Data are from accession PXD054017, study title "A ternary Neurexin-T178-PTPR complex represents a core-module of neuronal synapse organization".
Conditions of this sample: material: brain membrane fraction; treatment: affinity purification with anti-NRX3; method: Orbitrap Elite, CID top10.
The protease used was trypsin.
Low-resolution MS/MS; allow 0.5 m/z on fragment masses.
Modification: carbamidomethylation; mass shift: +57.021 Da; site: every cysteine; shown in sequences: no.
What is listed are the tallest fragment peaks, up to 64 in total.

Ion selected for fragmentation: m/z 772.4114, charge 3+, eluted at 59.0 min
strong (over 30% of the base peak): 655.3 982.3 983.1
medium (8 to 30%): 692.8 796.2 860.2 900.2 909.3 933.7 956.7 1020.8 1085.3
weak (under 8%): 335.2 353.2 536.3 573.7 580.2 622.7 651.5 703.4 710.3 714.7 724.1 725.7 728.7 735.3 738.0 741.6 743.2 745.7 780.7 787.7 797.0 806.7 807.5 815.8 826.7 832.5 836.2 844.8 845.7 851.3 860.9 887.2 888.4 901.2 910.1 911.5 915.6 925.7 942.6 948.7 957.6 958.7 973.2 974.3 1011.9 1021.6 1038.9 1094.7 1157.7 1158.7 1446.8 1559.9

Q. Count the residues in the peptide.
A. Length: 18 residues.

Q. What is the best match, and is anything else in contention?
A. [-17.0265]-QKIPFKYNRPVEEWLQEK
Match probability: 99%

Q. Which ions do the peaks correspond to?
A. b(3)-H2O at 335.2; b(3) at 353.2; y(15) 3+ at 655.3; y(16) 3+ at 692.8; y(5) at 703.4; y(11) 2+ at 714.7; y(12) 2+ at 796.2; y(6) at 832.5; y(13) 2+ at 860.2; b(7) at 888.4; b(14) 2+ at 900.2; y(14) 2+ at 933.7; b(15) 2+ at 956.7; y(15) 2+ at 982.3; b(16) 2+ at 1020.8; b(17) 2+ at 1085.3; y(9) at 1157.7